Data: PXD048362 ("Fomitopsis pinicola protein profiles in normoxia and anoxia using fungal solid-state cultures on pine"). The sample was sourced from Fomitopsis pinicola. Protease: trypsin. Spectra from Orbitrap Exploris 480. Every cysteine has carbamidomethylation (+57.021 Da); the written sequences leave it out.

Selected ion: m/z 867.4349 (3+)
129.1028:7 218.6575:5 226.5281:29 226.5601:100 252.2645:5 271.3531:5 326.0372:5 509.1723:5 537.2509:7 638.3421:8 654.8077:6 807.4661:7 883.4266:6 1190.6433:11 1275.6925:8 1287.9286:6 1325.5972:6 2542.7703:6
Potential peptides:
1) VNYRGEDKEFSPEEISSM[Oxidation]ILLK (prob. 60%)
Fragment ions: 1275.6925 -> y11; 638.3421 -> y11 2+; 807.4661 -> y7; 537.2509 -> b9-H2O 2+; 129.1028 -> y1-H2O; 654.8077 -> b11-NH3 2+; 1325.5972 -> b11